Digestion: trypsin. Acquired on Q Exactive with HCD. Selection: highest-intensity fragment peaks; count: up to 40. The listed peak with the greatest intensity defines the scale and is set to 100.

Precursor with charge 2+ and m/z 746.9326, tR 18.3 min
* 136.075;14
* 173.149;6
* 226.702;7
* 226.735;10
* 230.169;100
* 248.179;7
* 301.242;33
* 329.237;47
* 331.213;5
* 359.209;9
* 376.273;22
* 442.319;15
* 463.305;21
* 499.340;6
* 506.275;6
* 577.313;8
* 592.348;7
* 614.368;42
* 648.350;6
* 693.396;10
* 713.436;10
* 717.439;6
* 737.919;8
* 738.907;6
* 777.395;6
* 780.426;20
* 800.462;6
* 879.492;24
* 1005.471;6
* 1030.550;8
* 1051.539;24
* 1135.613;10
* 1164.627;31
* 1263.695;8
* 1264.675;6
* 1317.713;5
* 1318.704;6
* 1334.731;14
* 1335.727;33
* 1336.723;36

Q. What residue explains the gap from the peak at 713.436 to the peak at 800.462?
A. The match is serine (S): gap 87.026, residue mass 87.032.

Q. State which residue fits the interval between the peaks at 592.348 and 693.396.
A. The spacing comes out at 101.048. That corresponds to threonine (T), residue mass 101.048.

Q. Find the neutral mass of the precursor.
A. Neutral mass: 1491.851 Da; formula: (m/z − 1.00728) × 2.

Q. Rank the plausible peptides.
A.
* (tmt)-VIGDVSTESK(tmt) (0.99)

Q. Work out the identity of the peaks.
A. 230.169 -> cleaved tag; 329.237 -> b1; 614.368 -> b4; 301.242 -> a1; 1164.627 -> y9; 1051.539 -> y8; 879.492 -> y6; 376.273 -> y1; 463.305 -> y2; 780.426 -> y5; 442.319 -> b2; 693.396 -> y4; 713.436 -> b5; 737.919 -> p-H2O^2+; 1030.550 -> b8; 592.348 -> y3; 800.462 -> b6; 499.340 -> b3
Probable co-eluting peptide: (tmt)-EFAAENNLK(tmt)/2 at m/z 747.42, with 506.275 -> b2; 577.313 -> b3; 648.350 -> b4; 717.439 -> y4; 777.395 -> b5; 1005.471 -> b7; 1135.613 -> y8